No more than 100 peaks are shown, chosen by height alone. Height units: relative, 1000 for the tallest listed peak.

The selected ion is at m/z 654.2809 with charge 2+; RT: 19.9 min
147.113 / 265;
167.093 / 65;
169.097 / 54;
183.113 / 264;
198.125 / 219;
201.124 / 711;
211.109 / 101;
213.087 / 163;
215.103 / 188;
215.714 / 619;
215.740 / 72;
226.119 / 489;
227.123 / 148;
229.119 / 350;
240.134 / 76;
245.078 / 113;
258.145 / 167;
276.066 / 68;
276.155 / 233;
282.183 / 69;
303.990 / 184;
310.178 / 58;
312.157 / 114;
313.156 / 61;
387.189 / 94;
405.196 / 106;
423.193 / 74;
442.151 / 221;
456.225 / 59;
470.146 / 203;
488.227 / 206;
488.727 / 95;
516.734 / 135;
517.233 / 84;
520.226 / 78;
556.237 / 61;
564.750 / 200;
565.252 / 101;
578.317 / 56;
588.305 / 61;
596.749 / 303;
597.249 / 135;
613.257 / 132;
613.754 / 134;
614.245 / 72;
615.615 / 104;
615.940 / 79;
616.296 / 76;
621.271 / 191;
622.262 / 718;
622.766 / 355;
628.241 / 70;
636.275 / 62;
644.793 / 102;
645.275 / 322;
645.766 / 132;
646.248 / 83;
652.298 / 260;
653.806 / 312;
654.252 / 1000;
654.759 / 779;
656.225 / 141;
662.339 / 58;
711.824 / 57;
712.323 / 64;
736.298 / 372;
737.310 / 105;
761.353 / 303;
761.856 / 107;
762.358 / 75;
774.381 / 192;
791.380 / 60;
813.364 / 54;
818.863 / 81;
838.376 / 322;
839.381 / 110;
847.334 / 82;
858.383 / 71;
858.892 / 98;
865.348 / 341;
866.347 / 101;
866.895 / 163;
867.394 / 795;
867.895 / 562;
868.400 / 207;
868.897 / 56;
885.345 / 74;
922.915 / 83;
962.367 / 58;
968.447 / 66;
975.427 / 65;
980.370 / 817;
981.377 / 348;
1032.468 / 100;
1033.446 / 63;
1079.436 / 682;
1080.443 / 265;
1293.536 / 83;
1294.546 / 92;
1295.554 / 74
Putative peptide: EVVDEDTDEEK (0.99)
Mods: none
Elemental formula: C52H82N12O27
Share of listed intensity explained: 30%
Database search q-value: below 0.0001
Protein match: Rab GTPase-activating protein 1 (RABGAP1, F1N746)
Position in protein: 990-1000
Protein's organism: Bos taurus
Order not shown by the fragments: E1-V2
Interpreted peaks:
y1 147.11
y2 276.16
y3 405.20
y4 520.23
y5 621.27
y6 736.30
y7 865.35
y8 980.37
y9 1079.44
b2 229.12
y2-H2O 258.15
y3-H2O 387.19
y7-H2O 847.33
y8-H2O 962.37
b2-H2O 211.11
b3-H2O 310.18
b8-H2O 885.35
a2 201.12
p-H2O++ 645.28
p-NH3++ 645.77
y7 13C 866.35
y8 13C 981.38
y9 13C 1080.44

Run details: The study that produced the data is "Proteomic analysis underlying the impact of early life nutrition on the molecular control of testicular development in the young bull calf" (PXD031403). The analysed material came from Bos taurus. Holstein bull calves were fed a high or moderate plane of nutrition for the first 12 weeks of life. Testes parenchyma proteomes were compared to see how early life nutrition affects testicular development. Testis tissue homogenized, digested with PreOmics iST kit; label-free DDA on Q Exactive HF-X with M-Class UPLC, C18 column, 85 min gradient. Experimental condition: material: testes parenchyma. Digestion was done with trypsin. Note that fragmentation was by HCD.